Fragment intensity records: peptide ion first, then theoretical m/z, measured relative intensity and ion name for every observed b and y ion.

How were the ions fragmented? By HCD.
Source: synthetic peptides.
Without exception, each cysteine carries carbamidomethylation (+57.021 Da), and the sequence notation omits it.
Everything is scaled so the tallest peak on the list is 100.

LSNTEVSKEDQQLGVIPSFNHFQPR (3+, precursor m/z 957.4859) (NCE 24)
272.17 6 y2
315.17 1 b3
400.23 2 y3
416.21 2 b4
545.26 5 b5
547.30 3 y4
565.28 52 y9++
616.29 1 b11++
621.82 15 y10++
644.33 7 b6
680.32 11 b12++
684.36 2 y5
699.87 5 y12++
731.36 2 b7
736.86 8 b13++
756.41 2 y13++
765.38 30 b14++
798.40 3 y6
814.91 35 b15++
820.44 1 y14++
859.45 2 b8
871.45 13 b16++
884.47 2 y15++
941.98 1 y16++
945.47 2 y7
988.49 2 b9
1006.50 3 y17++
1032.50 3 y8
1070.55 2 y18++
1103.52 2 b10
1114.07 7 y19++
1129.55 100 y9
1162.58 1 b21++
1163.60 6 y20++
1228.12 3 y21++
1231.58 3 b11
1236.11 1 b22++
1242.64 13 y10
1278.65 2 y22++
1300.14 3 b23++
1335.67 1 y23++
1341.71 2 y11
1359.64 3 b12
1398.73 7 y12
1472.72 2 b13
1511.81 2 y13
1529.74 1 b14
1628.81 4 b15
1741.90 9 b16

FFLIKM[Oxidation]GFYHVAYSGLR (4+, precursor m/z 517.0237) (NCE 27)
175.12 3 y1
295.14 16 b2
345.22 4 y3
408.23 3 b3
432.26 7 y4
434.22 2 b10+++
451.75 4 y8++
467.25 2 b11+++
472.90 1 y12+++
500.77 1 b8++
515.59 12 y13+++
533.28 4 y9++
553.29 28 y14+++
590.98 100 y15+++
595.32 15 y5
606.81 2 y10++
635.32 6 y11++
640.01 46 y16+++
650.83 5 b10++
666.36 23 y6
708.84 11 y12++
735.88 2 b12++
765.43 7 y7
772.89 14 y13++
829.43 4 y14++
902.48 1 y8

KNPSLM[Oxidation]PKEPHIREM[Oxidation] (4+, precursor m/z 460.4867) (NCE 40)
166.05 22 y1
243.15 24 b2
295.10 3 y2
340.20 3 b3
351.17 68 y5++
384.87 5 y9+++
399.70 81 y6++
427.23 30 b4
451.20 35 y3
528.27 19 y8++
532.93 14 y13+++
540.31 43 b5
564.28 89 y4
576.80 59 y9++
650.31 11 y10++
687.35 8 b6
701.34 32 y5
750.37 8 y12++
798.39 100 y6
927.44 27 y7
1055.53 5 y8
1152.58 14 y9

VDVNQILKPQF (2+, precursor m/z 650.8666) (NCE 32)
166.09 7 y1
215.10 38 b2
294.14 8 y2
314.17 14 b3
391.20 100 y3
428.21 7 b4
519.29 42 y4
556.27 12 b5
568.33 3 b10++
632.38 33 y5
669.36 8 b6
745.46 24 y6
782.44 4 b7
873.52 9 y7
987.56 15 y8